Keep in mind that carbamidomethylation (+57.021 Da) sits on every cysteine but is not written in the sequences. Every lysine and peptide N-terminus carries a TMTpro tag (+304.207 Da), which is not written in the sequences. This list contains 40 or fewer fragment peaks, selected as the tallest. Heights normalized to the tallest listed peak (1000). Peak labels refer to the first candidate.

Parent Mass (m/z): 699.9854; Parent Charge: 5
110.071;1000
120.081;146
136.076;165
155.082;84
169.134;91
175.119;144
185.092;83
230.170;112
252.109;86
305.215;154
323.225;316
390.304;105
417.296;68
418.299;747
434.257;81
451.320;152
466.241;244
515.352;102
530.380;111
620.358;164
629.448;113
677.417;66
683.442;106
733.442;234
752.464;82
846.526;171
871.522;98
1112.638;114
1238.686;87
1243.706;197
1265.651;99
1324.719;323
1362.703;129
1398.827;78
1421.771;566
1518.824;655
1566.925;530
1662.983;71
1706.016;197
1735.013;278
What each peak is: 175.119 -> y(1) +R; 466.241 -> y(4) +GFS; 1112.638 -> y(7) +KVD; 1324.719 -> y(9) +PD; 1421.771 -> y(10) +P; 1518.824 -> y(11) +P; 418.299 -> b(1) +L; 515.352 -> b(2) +P; 683.442 -> b(4) +PA; 871.522 -> b(6) +ST; 752.464 -> b(5)-H2O; 390.304 -> a(1); 155.082 -> internal PG; 185.092 -> internal SP; 120.081 -> Imm-F; 305.215 -> tag ion
Ranked matches:
1. LPPASTPTSPSSPGLSPVPPPDKVDGFSR: good
Mods: only the fixed ones
Monoisotopic mass: 3494.8906 Da
Intensity explained: 45%
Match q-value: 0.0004
Protein: Serine/threonine-protein phosphatase 2A 56 kDa regulatory subunit beta isoform (Ppp2r5b, Q80W83)
Protein's organism: Rattus norvegicus
Measured neutral mass: 3494.891 Da

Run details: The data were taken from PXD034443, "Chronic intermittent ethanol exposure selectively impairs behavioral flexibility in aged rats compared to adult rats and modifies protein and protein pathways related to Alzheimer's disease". The sample was sourced from Rattus norvegicus. Sample conditions: material: hippocampus; time: young adult (8 weeks old at start); tmt mix: ethanol gavage and water gavage rats; fraction: 7. Digestion: trypsin. Data acquired on Q Exactive HF.